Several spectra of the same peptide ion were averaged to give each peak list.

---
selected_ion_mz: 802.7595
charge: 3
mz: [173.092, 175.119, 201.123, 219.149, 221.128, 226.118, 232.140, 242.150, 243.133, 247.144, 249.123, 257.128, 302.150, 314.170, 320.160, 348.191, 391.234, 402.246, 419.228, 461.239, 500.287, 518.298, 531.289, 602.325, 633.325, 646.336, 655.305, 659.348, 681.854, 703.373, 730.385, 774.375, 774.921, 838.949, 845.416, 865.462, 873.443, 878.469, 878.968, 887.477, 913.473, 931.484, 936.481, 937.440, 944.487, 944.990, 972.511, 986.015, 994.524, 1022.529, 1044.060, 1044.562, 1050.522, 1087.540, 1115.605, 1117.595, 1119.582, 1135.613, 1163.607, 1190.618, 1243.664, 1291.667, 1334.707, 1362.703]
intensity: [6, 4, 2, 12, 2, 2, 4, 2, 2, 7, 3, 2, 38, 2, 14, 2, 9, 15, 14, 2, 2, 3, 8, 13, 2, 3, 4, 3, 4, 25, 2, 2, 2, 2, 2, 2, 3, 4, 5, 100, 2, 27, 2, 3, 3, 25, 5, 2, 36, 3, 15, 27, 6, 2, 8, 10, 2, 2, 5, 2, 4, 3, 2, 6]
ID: ATFVVDPQGIIQAIEVTAEGIGR, carrying a sodium ion in place of a proton (+21.982 Da) at an undetermined site
Assignment confidence: confident
From protein: Alkyl hydroperoxide reductase C (ahpC, P0AE08); Protein's organism: Escherichia coli
Fragment matches:
173.092 → b2
175.119 → y1
201.123 → internal VT
219.149 → internal FV-CO
221.128 → internal TF-CO
226.118 → internal PQ
232.140 → y2
242.150 → internal IQ
243.133 → internal IE
247.144 → internal FV
249.123 → internal TF
302.150 → b3-H2O
314.170 → internal AIE
320.160 → b3
348.191 → internal TFV
391.234 → a4
402.246 → y4
419.228 → b4
500.287 → b5-H2O
518.298 → b5
531.289 → y5
602.325 → y6
655.305 → b6
703.373 → y7
913.473 → y9-H2O
931.484 → y9
936.481 → y18-NH3++
937.440 → b9
944.990 → y18++
986.015 → y19-NH3++
994.524 → y19++
1022.529 → a10
1044.060 → y20++
1044.562 → y10
1050.522 → b10
1115.605 → y11
1117.595 → y21++
1135.613 → a11
1163.607 → b11
1243.664 → y12
1291.667 → b12
1334.707 → a13
1362.703 → b13

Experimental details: The sample was prepared from Escherichia coli. Ions fragmented via HCD.